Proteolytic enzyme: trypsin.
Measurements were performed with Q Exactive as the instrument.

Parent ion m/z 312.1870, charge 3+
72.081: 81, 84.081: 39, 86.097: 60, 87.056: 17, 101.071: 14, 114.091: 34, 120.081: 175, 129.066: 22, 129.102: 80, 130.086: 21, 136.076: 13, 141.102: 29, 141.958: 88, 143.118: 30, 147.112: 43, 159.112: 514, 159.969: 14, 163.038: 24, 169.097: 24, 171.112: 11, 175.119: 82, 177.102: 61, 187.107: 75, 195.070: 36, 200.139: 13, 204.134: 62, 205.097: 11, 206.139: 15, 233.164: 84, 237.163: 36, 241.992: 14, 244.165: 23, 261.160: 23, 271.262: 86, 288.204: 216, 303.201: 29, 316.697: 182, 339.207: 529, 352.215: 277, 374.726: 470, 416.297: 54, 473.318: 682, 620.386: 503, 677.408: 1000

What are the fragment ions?
72.081 -> imm. V, 86.097 -> imm. L/I, 101.071 -> internal AG-CO, 120.081 -> imm. F, 129.066 -> internal AG, 143.118 -> internal VA-CO, 159.112 -> a2+, 169.097 -> b2-H2O+, 171.112 -> internal VA, 175.119 -> y1+, 177.102 -> internal GF-CO, 187.107 -> b2+, 205.097 -> internal GF, 237.163 -> y3++, 288.204 -> y2+, 339.207 -> y5++, 374.726 -> y6++, 473.318 -> y3+, 620.386 -> y4+, 677.408 -> y5+

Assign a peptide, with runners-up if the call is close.
#1 SVAGFK[Carbamidomethyl]IR (90%)

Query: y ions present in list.
y1, y2, y3, y4, y5 and y6.

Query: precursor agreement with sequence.
Computed m/z 312.1871, giving -0.5 ppm error.

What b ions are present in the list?
b2.

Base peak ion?
The ion observed at m/z 677.408 is y5+. It represents the last 5 residues (GFKIR), charge 1+.